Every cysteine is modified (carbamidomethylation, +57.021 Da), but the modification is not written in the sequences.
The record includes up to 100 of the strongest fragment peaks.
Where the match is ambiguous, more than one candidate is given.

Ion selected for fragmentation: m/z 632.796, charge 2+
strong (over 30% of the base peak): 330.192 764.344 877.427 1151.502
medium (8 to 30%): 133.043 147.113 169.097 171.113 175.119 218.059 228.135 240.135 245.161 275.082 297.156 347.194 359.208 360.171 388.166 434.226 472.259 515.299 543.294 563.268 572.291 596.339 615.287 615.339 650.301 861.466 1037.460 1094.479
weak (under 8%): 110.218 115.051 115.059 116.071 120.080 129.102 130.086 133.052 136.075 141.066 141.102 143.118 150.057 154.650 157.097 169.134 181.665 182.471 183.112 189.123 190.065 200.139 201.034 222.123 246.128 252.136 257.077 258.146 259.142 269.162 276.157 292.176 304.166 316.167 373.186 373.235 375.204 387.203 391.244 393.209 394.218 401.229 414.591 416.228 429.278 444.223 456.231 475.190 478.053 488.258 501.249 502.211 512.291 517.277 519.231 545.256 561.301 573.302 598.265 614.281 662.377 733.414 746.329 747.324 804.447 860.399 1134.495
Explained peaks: internal GG (115.051); y1-18 (129.102); y1-17 (130.086); imm. C(cam) (133.043); a2 (143.118); y1 (147.113); b2 (171.113); internal GC-28 (190.065); a3 (200.139); internal GC (218.059); b3 (228.135); y2-18 (258.146); internal GGC (275.082); y2 (276.157); y3 (347.194); a4 (360.171); b4 (388.166); y4 (434.226); b5 (501.249); y9^2 (519.231); y5-18 (545.256); y5 (563.268); b6-17 (598.265); y6 (650.301); y7-18 (746.329); y7-17 (747.324); y7 (764.344); y8-17 (860.399); y8 (877.427); y9 (1037.460); y10 (1094.479); y11 (1151.502)
Possible sequences:
- LGGCLNSESAEK, probability 99%
Mods: only the fixed ones
Calculated mass: 1263.5765 Da
Share of listed intensity explained: 46%
Backbone bonds with an ion: 11 of 11
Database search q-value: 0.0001
Species: Mycobacterium tuberculosis
Precursor neutral mass: 1263.577 Da

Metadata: Taxonomy: Mycobacterium tuberculosis H37Rv. For digestion, trypsin was used. Acquisition instrument: Orbitrap Eclipse.